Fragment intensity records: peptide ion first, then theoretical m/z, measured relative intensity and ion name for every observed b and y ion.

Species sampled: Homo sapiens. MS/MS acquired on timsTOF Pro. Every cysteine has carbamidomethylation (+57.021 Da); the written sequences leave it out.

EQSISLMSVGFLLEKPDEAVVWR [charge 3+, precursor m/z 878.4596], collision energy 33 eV
345.140 (989) [b3]  458.225 (529) [b4]  550.298 (839) [y9²⁺]  658.341 (569) [b6]  971.495 (370) [y8]
1045.061 (929) [y18²⁺]  1088.577 (999) [y19²⁺]

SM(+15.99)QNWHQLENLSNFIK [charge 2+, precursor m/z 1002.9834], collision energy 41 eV
363.133 (967) [b3]  521.308 (424) [y4]  608.340 (999) [y5]  800.314 (679) [b6]  928.373 (599) [b7]
1041.457 (296) [b8]  1528.791 (431) [y12]

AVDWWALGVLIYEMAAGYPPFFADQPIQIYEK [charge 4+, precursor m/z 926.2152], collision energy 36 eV
286.140 (434) [b3]  439.219 (654) [y3]  472.219 (489) [b4]  552.303 (771) [y4]  658.298 (620) [b5]
680.361 (999) [y5]  729.336 (992) [b6]  793.445 (372) [y6]  842.420 (468) [b7]  846.935 (613) [y14²⁺]
890.498 (262) [y7]  899.441 (282) [b8]  928.467 (792) [y15²⁺]  956.978 (627) [y16²⁺]  992.496 (654) [y17²⁺]
998.509 (399) [b9]  1018.557 (386) [y8]  1028.015 (710) [y18²⁺]  1093.535 (172) [y19²⁺]  1111.594 (551) [b10]
1133.584 (145) [y9]  1158.056 (565) [y20²⁺]

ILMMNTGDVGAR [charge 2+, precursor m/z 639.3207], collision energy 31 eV
574.294 (523) [y6]  603.299 (758) [b5]  704.347 (813) [b6]  789.385 (758) [y8]  1032.485 (999) [b10]
1051.466 (806) [y10]  1164.550 (599) [y11]

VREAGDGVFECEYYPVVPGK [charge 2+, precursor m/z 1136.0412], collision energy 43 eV
301.187 (999) [y3]  385.219 (565) [b3]  400.255 (475) [y4]  596.377 (138) [y6]  628.305 (510) [b6]

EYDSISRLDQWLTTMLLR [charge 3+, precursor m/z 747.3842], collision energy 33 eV
288.203 (656) [y2]  367.715 (868) [y6²⁺]  495.172 (737) [b4]  517.297 (737) [y8²⁺]  532.328 (362) [y4]
540.254 (830) [b9²⁺]  604.283 (431) [b10²⁺]  633.375 (643) [y5]  697.323 (912) [b11²⁺]  734.423 (487) [y6]
753.865 (443) [b12²⁺]  816.948 (443) [y13²⁺]  847.507 (731) [y7]  873.490 (387) [y14²⁺]  974.520 (656) [y16²⁺]
1033.517 (999) [b17²⁺]  1033.586 (406) [y8]  1079.500 (356) [b9]  1207.559 (300) [b10]  1393.638 (618) [b11]

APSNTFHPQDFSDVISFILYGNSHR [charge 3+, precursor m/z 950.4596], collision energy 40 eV
570.274 (999) [y5]  755.347 (841) [b7]  772.344 (789) [b14²⁺]  846.422 (173) [y7]  1306.690 (255) [y11]

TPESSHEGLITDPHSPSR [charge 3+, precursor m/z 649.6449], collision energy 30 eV
292.151 (274) [y5²⁺]  328.150 (404) [b3]  340.677 (999) [y6²⁺]  359.204 (239) [y3]  398.191 (487) [y7²⁺]
413.172 (423) [b8²⁺]  446.236 (506) [y4]  448.715 (754) [y8²⁺]  469.714 (379) [b9²⁺]  502.214 (194) [b5]
505.257 (506) [y9²⁺]  526.256 (216) [b10²⁺]  561.799 (318) [y10²⁺]  576.780 (430) [b11²⁺]  583.295 (38) [y5]
590.309 (353) [y11²⁺]  634.294 (305) [b12²⁺]  639.273 (430) [b6]  680.347 (293) [y6]  751.350 (255) [b14²⁺]
766.876 (248) [y14²⁺]  768.316 (102) [b7]  794.866 (181) [b15²⁺]  810.392 (328) [y15²⁺]  825.337 (111) [b8]
874.914 (232) [y16²⁺]  896.422 (216) [y8]  923.440 (261) [y17²⁺]  938.421 (210) [b9]  1009.506 (248) [y9]
1051.505 (143) [b10]  1152.553 (185) [b11]  1179.612 (286) [y11]  1267.580 (169) [b12]